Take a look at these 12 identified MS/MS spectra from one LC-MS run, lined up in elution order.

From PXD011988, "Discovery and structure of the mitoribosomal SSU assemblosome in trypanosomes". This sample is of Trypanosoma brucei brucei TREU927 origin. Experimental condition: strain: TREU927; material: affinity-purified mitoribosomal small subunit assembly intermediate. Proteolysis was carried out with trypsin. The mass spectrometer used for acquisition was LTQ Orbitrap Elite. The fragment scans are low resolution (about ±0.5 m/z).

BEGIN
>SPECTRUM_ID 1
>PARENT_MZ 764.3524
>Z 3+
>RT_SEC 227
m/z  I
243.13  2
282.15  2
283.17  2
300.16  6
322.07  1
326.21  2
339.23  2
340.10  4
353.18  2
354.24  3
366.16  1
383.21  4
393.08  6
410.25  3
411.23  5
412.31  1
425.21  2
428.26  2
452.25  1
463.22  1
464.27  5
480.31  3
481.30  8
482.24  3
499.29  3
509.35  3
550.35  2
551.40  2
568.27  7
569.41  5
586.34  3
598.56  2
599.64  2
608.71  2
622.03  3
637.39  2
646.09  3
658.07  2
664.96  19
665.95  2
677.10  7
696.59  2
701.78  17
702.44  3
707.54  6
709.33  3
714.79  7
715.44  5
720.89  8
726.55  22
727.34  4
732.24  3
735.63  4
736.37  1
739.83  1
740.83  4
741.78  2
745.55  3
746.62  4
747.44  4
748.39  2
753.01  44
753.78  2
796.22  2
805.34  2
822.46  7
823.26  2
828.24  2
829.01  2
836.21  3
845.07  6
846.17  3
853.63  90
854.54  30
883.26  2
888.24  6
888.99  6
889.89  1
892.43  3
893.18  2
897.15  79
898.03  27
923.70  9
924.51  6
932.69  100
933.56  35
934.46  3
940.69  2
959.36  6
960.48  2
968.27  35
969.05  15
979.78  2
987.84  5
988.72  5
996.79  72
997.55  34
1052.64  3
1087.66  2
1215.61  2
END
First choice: GGGQGAASPQQHQQHGQQGGYGR - confident, 99%
PTMs: none
Error: +0.8 ppm
Protein match: RESC1/2 CYTH-like domain-containing protein (Tb07.22O10.680, Q57XL7)
Species: Trypanosoma brucei
Residues whose order the peaks leave open: G1-Q4, P9-Q10, Q11-H15, G16-Q18, G19-R23
Identified fragments: 509.35 = y5; 822.46 = y8; 740.83 = y13++; 853.63 = y15++; 897.15 = y16++; 932.69 = y17++; 968.27 = y18++; 996.79 = y19++; 664.96 = y19+++; 300.16 = b4; 428.26 = b6; 499.29 = b7; 586.34 = b8; 923.70 = y17-H2O++; 282.15 = b4-H2O; 340.10 = b5-NH3; 481.30 = b7-H2O; 568.27 = b8-H2O; 701.78 = y20-NH3+++ or y20-H2O+++; 726.55 = b15-H2O++ or y21+++; 823.26 = y8 isotope

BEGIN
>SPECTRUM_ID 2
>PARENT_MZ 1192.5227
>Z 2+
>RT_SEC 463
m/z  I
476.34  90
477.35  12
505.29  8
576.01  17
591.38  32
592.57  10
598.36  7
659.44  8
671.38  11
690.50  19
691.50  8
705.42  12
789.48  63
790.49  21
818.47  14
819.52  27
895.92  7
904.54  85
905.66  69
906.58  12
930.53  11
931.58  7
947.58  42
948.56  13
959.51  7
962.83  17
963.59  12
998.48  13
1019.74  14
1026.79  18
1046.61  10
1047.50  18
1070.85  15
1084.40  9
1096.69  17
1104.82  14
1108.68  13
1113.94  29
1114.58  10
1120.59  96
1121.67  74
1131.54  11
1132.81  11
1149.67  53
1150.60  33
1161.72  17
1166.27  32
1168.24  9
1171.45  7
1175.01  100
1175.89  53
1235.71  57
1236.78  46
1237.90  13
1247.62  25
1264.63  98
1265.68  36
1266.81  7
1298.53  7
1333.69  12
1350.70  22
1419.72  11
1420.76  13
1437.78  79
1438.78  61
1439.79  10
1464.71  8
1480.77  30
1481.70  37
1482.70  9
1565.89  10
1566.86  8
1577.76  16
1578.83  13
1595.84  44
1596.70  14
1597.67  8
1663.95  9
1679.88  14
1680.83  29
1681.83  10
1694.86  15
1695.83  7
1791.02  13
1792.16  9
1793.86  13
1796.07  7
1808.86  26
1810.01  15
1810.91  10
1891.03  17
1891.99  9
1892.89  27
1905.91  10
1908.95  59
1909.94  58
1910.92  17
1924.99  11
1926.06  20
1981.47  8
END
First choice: ASSSKDENKSDDTDDVVDAETR - confident, 99%
PTMs: none
Error: +2.1 ppm
Protein match: RNA helicase (Tb04.2H8.840, Q583X9)
Species: Trypanosoma brucei
Residues whose order the peaks leave open: A1-S4, A19-R22
Identified fragments: 476.34 = y4; 591.38 = y5; 690.50 = y6; 789.48 = y7; 904.54 = y8; 1019.74 = y9; 1120.59 = y10; 1235.71 = y11; 1350.70 = y12; 1437.78 = y13; 1565.89 = y14; 1679.88 = y15; 1808.86 = y16; 962.83 = y17++; 1026.79 = y18++; 705.42 = b7; 819.52 = b8; 947.58 = b9; 1149.67 = b11; 1264.63 = b12; 1480.77 = b14; 1595.84 = b15; 1694.86 = b16; 1793.86 = b17; 1908.95 = b18; 1333.69 = y12-NH3; 1419.72 = y13-H2O; 895.92 = y16-H2O++; 1905.91 = y17-H2O; 930.53 = b9-NH3; 1131.54 = b11-H2O; 1247.62 = b12-NH3; 1577.76 = b15-H2O; 477.35 = y4 isotope; 592.57 = y5 isotope; 691.50 = y6 isotope; 790.49 = y7 isotope; 931.58 = b9-NH3 isotope; 948.56 = b9 isotope; 1121.67 = y10 isotope; 1150.60 = b11 isotope; 1236.78 = y11 isotope; 1265.68 = b12 isotope; 1438.78 = y13 isotope; 1566.86 = y14 isotope; 1578.83 = b15-H2O isotope; 1596.70 = b15 isotope; 1695.83 = b16 isotope; 1810.01 = y16 isotope; 1909.94 = b18 isotope

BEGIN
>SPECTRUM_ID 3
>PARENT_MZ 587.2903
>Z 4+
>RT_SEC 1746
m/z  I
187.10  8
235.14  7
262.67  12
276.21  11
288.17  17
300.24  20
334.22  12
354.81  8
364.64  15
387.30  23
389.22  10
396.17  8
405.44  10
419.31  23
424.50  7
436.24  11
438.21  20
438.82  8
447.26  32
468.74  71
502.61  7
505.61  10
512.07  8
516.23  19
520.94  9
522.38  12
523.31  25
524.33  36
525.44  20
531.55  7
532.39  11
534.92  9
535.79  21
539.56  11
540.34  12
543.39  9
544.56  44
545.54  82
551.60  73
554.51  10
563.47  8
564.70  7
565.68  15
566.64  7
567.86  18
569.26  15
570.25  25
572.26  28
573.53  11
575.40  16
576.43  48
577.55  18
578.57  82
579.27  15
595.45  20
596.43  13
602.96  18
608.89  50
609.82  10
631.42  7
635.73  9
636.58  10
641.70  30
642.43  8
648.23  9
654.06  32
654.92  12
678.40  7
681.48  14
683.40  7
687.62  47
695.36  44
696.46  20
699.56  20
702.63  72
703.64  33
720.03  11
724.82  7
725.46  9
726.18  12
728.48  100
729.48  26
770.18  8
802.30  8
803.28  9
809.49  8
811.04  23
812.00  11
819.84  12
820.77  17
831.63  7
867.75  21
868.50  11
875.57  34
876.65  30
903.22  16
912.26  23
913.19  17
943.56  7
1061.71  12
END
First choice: ATNHVGDFTPHEC(+57.02)ATLAHVLR - confident, 99%
PTMs: carbamidomethylation on C13
Error: -0.6 ppm
Protein match: Mitochondrial RNA binding complex 1 subunit domain-containing protein (Tb07.29K4.480, Q57VS6)
Species: Trypanosoma brucei
Residues whose order the peaks leave open: A1-N3, H4-V5, G6-D7, P10-A14, L20-R21
Identified fragments: 288.17 = y2; 387.30 = y3; 524.33 = y4; 595.45 = y5; 354.81 = y6++; 809.49 = y7; 702.63 = y12++; 468.74 = y12+++; 502.61 = y13+++; 551.60 = y14+++; 608.89 = y16+++; 687.62 = y18+++; 523.31 = b5; 695.36 = b7; 943.56 = b9; 819.84 = b15++; 678.40 = b7-NH3; 520.94 = b10++ or y9++; 654.06 = y11++ or b12++; 912.26 = b17++ or y16++; 696.46 = b7 isotope

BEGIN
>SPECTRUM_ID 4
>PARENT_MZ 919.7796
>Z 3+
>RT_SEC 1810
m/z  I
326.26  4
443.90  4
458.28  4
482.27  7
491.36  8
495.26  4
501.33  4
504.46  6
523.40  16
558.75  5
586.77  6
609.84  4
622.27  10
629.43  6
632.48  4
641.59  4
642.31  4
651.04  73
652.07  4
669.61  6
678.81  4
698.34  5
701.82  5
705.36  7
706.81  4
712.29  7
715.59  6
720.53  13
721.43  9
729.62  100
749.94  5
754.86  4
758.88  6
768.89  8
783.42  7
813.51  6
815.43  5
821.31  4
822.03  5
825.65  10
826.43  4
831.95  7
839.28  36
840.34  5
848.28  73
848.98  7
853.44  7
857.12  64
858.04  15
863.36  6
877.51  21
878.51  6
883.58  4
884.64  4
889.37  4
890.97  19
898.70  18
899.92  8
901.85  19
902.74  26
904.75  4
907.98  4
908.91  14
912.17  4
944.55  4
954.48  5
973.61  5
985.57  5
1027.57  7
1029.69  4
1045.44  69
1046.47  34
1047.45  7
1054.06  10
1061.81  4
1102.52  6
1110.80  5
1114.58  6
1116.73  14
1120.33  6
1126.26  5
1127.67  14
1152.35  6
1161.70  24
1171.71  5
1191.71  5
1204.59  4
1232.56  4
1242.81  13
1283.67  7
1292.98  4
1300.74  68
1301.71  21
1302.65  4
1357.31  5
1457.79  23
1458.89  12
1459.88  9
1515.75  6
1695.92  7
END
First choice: SIFRPPTVSEGAGGTPSAPAGDANTPM(+15.99)R - confident, 99%
PTMs: oxidation on M27
Error: -0.7 ppm
Protein match: Uncharacterized protein (Tb09.211.3000, Q38DK6)
Species: Trypanosoma brucei
Residues whose order the peaks leave open: I2-R4, P5-V8, E10-G11, G13-T15, P16-S17, P19-A20, G21-D22, A23-R28
Identified fragments: 705.36 = y6; 877.51 = y8; 1045.44 = y10; 523.40 = y10++; 1116.73 = y11; 1300.74 = y13; 1515.75 = y16; 1127.67 = y24++; 890.97 = y27+++; 504.46 = b4; 898.70 = b8; 985.57 = b9; 1171.71 = b11; 1242.81 = b12; 622.27 = b12++; 1457.79 = b15; 729.62 = b15++; 857.12 = b18++; 720.53 = b15-H2O++; 848.28 = b18-H2O++; 878.51 = y8 isotope; 1046.47 = y10 isotope; 1301.71 = y13 isotope

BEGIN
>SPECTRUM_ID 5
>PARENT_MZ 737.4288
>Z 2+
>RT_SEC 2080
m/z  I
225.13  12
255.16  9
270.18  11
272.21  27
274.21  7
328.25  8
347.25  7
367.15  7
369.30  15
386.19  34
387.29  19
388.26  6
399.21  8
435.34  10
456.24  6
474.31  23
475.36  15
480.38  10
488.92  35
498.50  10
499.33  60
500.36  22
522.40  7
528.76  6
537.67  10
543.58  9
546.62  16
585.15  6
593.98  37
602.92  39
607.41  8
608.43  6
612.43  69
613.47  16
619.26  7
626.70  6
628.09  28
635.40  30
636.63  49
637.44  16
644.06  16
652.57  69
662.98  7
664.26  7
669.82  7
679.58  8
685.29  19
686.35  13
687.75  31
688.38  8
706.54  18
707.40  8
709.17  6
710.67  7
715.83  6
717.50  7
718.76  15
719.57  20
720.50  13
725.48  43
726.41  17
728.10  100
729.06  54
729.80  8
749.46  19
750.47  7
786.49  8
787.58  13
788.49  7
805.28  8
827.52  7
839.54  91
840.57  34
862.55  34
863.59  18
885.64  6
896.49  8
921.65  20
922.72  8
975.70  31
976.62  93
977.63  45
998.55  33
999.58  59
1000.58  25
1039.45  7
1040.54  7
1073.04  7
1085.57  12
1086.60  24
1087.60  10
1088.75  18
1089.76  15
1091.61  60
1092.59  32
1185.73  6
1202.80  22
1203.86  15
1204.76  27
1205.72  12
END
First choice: VAVLDHNIILNPR - confident, 99%
PTMs: none
Error: -2.2 ppm
Protein match: Pentacotripeptide-repeat region of PRORP domain-containing protein (Tb03.26J7.930, Q580I7)
Species: Trypanosoma brucei
Residues whose order the peaks leave open: V1-A2, P12-R13
Identified fragments: 272.21 = y2; 386.19 = y3; 499.33 = y4; 612.43 = y5; 725.48 = y6; 839.54 = y7; 976.62 = y8; 488.92 = y8++; 1091.61 = y9; 546.62 = y9++; 1204.76 = y10; 602.92 = y10++; 652.57 = y11++; 270.18 = b3; 635.40 = b6; 749.46 = b7; 862.55 = b8; 975.70 = b9; 1088.75 = b10; 1202.80 = b11; 255.16 = y2-NH3; 480.38 = b5-H2O; 1185.73 = b11-NH3; 607.41 = a6; 500.36 = y4 isotope; 613.47 = y5 isotope; 726.41 = y6 isotope; 750.47 = b7 isotope; 840.57 = y7 isotope; 863.59 = b8 isotope; 977.63 = y8 isotope; 1089.76 = b10 isotope; 1092.59 = y9 isotope; 1203.86 = b11 isotope; 1205.72 = y10 isotope

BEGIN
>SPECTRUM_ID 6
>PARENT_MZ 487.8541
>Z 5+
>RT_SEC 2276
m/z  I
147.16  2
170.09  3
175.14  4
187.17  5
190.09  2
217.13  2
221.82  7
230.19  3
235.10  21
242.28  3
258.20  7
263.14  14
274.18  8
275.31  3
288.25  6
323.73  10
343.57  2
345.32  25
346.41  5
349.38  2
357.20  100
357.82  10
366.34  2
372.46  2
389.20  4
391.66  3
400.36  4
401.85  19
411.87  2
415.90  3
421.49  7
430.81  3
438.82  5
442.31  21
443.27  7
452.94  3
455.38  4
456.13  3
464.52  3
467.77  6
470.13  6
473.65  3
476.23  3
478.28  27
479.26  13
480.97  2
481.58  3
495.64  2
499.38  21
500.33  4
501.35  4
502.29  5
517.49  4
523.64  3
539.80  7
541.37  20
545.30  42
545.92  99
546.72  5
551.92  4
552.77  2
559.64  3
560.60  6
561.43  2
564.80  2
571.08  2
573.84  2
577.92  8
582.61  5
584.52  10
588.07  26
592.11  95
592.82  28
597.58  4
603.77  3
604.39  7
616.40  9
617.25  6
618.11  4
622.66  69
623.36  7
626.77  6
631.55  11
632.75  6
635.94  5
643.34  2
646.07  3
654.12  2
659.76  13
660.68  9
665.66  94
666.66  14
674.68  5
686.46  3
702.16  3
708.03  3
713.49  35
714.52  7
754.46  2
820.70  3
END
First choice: AWRPYQMLKPMPHNWGPAVR - confident, 98%
PTMs: none
Error: +1.6 ppm
Protein match: Uncharacterized protein (Tb10.61.0460, Q387T1)
Species: Trypanosoma brucei
Residues whose order the peaks leave open: A1-W2, R3-Q6, M7-K9, P10-N14
Identified fragments: 175.14 = y1; 274.18 = y2; 345.32 = y3; 442.31 = y4; 499.38 = y5; 631.55 = y11++; 545.30 = y14+++; 258.20 = b2; 401.85 = b6++; 584.52 = b14+++; 665.66 = b16+++; 588.07 = b9++ or y15+++; 443.27 = y4 isotope; 500.33 = y5 isotope

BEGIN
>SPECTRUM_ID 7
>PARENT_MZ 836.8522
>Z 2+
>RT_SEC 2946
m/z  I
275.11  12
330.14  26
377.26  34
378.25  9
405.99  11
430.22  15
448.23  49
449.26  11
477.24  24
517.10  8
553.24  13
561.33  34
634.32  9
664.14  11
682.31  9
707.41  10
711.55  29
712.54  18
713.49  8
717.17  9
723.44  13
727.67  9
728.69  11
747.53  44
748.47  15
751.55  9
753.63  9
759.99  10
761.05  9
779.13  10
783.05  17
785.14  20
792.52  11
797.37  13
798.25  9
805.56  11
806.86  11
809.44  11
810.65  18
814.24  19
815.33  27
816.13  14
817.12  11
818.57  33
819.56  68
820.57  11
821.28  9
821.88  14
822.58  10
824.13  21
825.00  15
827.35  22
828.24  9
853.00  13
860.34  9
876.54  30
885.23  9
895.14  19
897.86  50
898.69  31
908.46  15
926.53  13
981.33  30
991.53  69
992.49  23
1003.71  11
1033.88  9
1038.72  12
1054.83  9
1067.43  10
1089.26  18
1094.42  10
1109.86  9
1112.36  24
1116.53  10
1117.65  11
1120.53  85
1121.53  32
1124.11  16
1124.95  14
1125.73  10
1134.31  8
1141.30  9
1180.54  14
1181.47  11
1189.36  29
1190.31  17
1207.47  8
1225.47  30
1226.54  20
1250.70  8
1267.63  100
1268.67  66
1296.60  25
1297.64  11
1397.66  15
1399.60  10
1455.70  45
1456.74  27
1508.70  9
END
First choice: GC(+57.02)GMFEDEWIATEK - confident, 99%
PTMs: carbamidomethylation on C2
Error: -0.6 ppm
Protein match: RNA-editing ligase 2, mitochondrial (REL2, P86925)
Species: Trypanosoma brucei
Residues whose order the peaks leave open: G1-C2, E13-K14
Identified fragments: 377.26 = y3; 448.23 = y4; 561.33 = y5; 747.53 = y6; 876.54 = y7; 991.53 = y8; 1120.53 = y9; 1267.63 = y10; 634.32 = y10++; 1455.70 = y12; 275.11 = b3; 553.24 = b5; 682.31 = b6; 797.37 = b7; 1112.36 = b9; 1225.47 = b10; 1296.60 = b11; 1397.66 = b12; 1094.42 = b9-H2O; 1207.47 = b10-H2O; 1508.70 = b13-H2O; 378.25 = y3 isotope; 449.26 = y4 isotope; 748.47 = y6 isotope; 798.25 = b7 isotope; 992.49 = y8 isotope; 1121.53 = y9 isotope; 1226.54 = b10 isotope; 1268.67 = y10 isotope; 1297.64 = b11 isotope; 1456.74 = y12 isotope

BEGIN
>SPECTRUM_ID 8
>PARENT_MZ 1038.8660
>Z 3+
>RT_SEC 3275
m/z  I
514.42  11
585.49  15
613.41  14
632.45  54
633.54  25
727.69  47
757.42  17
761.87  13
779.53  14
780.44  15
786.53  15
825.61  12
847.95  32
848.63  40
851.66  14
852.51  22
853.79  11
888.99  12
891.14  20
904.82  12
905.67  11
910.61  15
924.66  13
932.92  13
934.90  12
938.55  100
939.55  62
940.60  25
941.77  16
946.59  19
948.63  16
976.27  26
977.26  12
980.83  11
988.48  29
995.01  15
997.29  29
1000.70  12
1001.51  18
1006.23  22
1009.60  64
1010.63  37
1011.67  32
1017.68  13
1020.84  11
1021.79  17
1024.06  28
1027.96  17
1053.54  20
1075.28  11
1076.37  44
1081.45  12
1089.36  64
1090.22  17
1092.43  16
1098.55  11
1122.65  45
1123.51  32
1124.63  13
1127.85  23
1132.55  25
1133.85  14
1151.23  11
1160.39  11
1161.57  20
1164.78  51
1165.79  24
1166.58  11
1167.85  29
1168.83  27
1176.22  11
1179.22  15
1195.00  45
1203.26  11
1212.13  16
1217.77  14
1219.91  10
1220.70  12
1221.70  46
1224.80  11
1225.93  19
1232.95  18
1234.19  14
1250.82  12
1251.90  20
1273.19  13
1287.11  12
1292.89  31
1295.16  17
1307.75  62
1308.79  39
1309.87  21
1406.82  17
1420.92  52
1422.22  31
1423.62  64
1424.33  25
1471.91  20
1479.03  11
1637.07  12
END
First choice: IRPFVNPNPEKGETDIGQLASSAFLEER - confident, 99%
PTMs: none
Error: -0.6 ppm
Protein match: NAD-specific glutamate dehydrogenase (Tb09.160.4310, Q38EX6)
Species: Trypanosoma brucei
Residues whose order the peaks leave open: I1-R2, P3-F4, P7-E10, G12-E13, T14-D15, A20-S21, A23-R28
Identified fragments: 851.66 = y7; 1009.60 = y9; 1122.65 = y10; 1250.82 = y11; 1307.75 = y12; 1420.92 = y13; 1637.07 = y15; 976.27 = y18++; 1195.00 = y22++; 1251.90 = y23++; 1423.62 = y26++; 514.42 = b4; 613.41 = b5; 727.69 = b6; 1164.78 = b10; 1292.89 = b11; 1479.03 = b13; 847.95 = b15++; 904.82 = b16++; 997.29 = b18++; 1176.22 = b22++; 1017.68 = b9-H2O; 938.55 = y8 or b8; 1089.36 = y20++ or b20++; 1010.63 = y9 isotope; 1123.51 = y10 isotope; 1165.79 = b10 isotope; 1308.79 = y12 isotope

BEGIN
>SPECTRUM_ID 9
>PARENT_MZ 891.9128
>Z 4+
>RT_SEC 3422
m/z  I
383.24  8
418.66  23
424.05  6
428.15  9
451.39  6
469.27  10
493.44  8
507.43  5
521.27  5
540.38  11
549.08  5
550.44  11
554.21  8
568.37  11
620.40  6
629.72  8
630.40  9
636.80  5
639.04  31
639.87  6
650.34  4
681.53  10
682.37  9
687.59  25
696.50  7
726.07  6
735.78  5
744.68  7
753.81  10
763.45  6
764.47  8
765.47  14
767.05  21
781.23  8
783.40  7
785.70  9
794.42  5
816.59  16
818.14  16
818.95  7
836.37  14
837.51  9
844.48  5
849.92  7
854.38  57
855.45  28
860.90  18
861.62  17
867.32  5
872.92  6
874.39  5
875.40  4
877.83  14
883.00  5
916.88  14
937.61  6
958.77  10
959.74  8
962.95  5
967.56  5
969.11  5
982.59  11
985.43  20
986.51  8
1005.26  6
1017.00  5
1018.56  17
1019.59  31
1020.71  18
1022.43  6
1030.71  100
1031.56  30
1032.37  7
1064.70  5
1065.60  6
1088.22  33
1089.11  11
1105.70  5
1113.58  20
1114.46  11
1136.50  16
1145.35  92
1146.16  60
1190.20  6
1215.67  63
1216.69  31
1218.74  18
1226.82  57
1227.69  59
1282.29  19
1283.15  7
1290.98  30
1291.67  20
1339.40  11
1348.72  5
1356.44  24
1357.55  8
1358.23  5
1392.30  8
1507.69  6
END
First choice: HSTVEQTAMQYNDPMSLVEMPDDGLTREELK - confident, 99%
PTMs: none
Error: +0.1 ppm
Protein match: Methyltransferase (Tb11.02.2710, Q385R2)
Species: Trypanosoma brucei
Residues whose order the peaks leave open: H1-E5, Q6-T7, P14-M15, E19-M20, P21-G24, L25-K31
Identified fragments: 636.80 = y11++; 767.05 = y13++; 816.59 = y14++; 872.92 = y15++; 916.88 = y16++; 1030.71 = y18++; 687.59 = y18+++; 1088.22 = y19++; 1145.35 = y20++; 1226.82 = y21++; 818.14 = y21+++; 1290.98 = y22++; 860.90 = y22+++; 1356.44 = y23++; 554.21 = b5; 783.40 = b7; 854.38 = b8; 985.43 = b9; 493.44 = b9++; 1113.58 = b10; 639.04 = b11++; 867.32 = b15++; 1017.00 = b18++; 1339.40 = b24++; 836.37 = b8-H2O; 837.51 = b8-H2O isotope; 855.45 = b8 isotope; 986.51 = b9 isotope; 1114.46 = b10 isotope

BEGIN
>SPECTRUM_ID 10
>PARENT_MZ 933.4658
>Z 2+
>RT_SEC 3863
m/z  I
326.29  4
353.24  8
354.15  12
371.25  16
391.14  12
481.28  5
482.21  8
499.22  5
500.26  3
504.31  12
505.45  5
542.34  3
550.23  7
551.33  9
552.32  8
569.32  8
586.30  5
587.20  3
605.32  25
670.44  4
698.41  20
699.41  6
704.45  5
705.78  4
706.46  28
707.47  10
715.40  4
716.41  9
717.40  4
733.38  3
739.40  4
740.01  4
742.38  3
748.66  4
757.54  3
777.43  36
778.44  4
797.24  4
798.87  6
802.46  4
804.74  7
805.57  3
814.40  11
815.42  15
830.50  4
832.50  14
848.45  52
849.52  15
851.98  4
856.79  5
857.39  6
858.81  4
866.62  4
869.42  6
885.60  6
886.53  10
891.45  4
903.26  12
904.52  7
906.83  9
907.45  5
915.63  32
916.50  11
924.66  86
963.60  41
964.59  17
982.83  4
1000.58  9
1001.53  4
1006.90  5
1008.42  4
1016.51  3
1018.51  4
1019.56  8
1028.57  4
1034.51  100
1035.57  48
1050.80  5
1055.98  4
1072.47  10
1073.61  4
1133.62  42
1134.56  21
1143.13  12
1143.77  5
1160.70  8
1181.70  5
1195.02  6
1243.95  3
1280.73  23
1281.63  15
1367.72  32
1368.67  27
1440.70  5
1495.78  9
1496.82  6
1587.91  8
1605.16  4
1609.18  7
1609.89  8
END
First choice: QELQSFVADAATTLESR - confident, 99%
PTMs: none
Error: +0.2 ppm
Protein match: Uncharacterized protein (Tb11.01.2370, Q383L9)
Species: Trypanosoma brucei
Residues whose order the peaks leave open: Q1-L3, E15-R17
Identified fragments: 391.14 = y3; 504.31 = y4; 605.32 = y5; 706.46 = y6; 777.43 = y7; 848.45 = y8; 963.60 = y9; 1034.51 = y10; 1133.62 = y11; 1280.73 = y12; 1367.72 = y13; 1495.78 = y14; 371.25 = b3; 499.22 = b4; 586.30 = b5; 733.38 = b6; 832.50 = b7; 1018.51 = b9; 1160.70 = b11; 830.50 = y8-H2O; 1016.51 = y10-H2O; 353.24 = b3-H2O; 354.15 = b3-NH3; 481.28 = b4-H2O; 482.21 = b4-NH3; 569.32 = b5-NH3; 715.40 = b6-H2O; 716.41 = b6-NH3; 814.40 = b7-H2O; 815.42 = b7-NH3; 886.53 = b8-NH3; 1000.58 = b9-H2O; 1072.47 = b10-NH3; 924.66 = precursor-H2O++; 505.45 = y4 isotope; 707.47 = y6 isotope; 717.40 = b6-NH3 isotope; 778.44 = y7 isotope; 849.52 = y8 isotope; 964.59 = y9 isotope; 1035.57 = y10 isotope; 1073.61 = b10-NH3 isotope; 1134.56 = y11 isotope; 1281.63 = y12 isotope; 1368.67 = y13 isotope; 1496.82 = y14 isotope

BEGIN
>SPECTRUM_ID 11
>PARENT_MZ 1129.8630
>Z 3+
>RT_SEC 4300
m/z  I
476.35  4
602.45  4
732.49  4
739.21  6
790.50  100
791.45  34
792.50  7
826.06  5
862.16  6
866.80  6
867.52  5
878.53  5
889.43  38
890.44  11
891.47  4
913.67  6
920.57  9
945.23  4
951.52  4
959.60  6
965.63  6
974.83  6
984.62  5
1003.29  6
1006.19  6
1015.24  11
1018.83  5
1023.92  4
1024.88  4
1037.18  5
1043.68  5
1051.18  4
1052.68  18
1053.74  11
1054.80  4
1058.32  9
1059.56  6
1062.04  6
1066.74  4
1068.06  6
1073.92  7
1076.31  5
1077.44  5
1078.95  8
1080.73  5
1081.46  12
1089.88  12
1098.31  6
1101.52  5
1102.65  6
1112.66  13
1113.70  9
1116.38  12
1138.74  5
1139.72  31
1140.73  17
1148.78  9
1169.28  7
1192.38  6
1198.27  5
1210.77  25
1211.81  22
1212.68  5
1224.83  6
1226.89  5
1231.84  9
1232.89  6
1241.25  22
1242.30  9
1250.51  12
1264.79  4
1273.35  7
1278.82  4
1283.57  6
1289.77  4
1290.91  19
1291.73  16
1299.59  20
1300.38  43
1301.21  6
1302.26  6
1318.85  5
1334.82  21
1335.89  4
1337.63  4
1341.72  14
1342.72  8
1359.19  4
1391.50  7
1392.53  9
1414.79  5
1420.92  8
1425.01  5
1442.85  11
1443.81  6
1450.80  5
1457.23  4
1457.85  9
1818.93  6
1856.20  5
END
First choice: FGGVDMLSTSVGMHDSPVQTMASYVPQATFAR - fairly confident, 90%
PTMs: none
Error: -1.8 ppm
Protein match: 2,4-dienoyl-coa reductase-like protein (Tb07.10C21.490, Q582G9)
Species: Trypanosoma brucei
Residues whose order the peaks leave open: F1-M6, S8-Q19, P26-R32
Identified fragments: 790.50 = y7; 889.43 = y8; 1052.68 = y9; 1139.72 = y10; 1210.77 = y11; 1341.72 = y12; 1442.85 = y13; 1334.82 = y25++; 1391.50 = y26++; 1089.88 = b21++; 1250.51 = b24++; 1299.59 = b25++; 1231.84 = y23-H2O++; 1015.24 = b20-H2O++; 1116.38 = b22-H2O++; 791.45 = y7 isotope; 890.44 = y8 isotope; 1140.73 = y10 isotope; 1211.81 = y11 isotope; 1342.72 = y12 isotope; 1443.81 = y13 isotope

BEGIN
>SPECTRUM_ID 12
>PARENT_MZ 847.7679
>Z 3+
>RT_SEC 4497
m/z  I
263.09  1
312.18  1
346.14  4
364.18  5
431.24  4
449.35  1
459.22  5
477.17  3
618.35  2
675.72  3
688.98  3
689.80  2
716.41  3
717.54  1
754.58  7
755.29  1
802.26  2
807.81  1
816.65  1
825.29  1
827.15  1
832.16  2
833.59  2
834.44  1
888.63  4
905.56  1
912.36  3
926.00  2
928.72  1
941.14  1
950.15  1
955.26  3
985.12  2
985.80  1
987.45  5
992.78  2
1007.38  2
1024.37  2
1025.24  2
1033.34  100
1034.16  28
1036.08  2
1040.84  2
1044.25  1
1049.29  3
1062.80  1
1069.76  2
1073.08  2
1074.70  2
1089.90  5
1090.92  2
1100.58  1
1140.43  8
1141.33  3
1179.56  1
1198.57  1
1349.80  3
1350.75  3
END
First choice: FDTLPSGVVYIPWDVDFDSIKK - fairly confident, 90%
PTMs: none
Error: -0.8 ppm
Protein match: Uncharacterized protein (Tb11.02.3670, Q385I0)
Species: Trypanosoma brucei
Residues whose order the peaks leave open: F1-D2, P5-G7, V8-I11, P12-K22
Identified fragments: 1349.80 = y11; 675.72 = y11++; 912.36 = y15++; 1033.34 = y18++; 1089.90 = y19++; 1140.43 = y20++; 364.18 = b3; 477.17 = b4; 346.14 = b3-H2O; 459.22 = b4-H2O; 1350.75 = y11 isotope